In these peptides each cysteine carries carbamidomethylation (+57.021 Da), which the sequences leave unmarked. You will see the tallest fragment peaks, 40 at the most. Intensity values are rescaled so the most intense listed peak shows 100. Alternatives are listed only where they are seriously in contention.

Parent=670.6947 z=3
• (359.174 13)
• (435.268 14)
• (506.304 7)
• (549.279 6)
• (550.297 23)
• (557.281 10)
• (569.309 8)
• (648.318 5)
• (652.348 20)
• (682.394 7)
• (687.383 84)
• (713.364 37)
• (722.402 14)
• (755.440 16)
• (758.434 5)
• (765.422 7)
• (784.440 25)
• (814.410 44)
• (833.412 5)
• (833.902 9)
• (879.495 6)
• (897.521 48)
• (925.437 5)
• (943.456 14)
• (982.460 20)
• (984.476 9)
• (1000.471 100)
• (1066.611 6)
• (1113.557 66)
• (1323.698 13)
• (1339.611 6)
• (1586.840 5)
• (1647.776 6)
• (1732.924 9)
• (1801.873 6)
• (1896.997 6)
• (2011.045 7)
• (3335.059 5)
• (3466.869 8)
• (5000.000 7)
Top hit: LSKPFNPLLGETYEFVR
Confidence in the match: very high, 99%
Chemical formula: C95H144N22O26
Monoisotopic mass: 2009.0622 Da
Explained intensity: 74%
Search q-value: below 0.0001
Observed mass: 2009.062 Da
Order not shown by the fragments: S2-N6, E14-R17
Peak annotations: 550.297: y4 | 713.364: y5 | 814.410: y6 | 943.456: y7 | 1000.471: y8 | 1113.557: y9 | 557.281: y9^2+ | 1323.698: y11 | 1896.997: y16 | 687.383: b6 | 784.440: b7 | 897.521: b8 | 925.437: y7-H2O | 982.460: y8-H2O | 359.174: internal PFN | 569.309: internal PFNPL | 682.394: internal PFNPLL

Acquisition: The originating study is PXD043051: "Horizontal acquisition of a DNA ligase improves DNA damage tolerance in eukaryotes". Sample from Adineta vaga. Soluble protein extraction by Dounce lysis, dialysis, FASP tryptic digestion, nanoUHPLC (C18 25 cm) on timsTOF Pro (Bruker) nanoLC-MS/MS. Protein digestion was performed with trypsin. Mass spectrometer used: timsTOF Pro.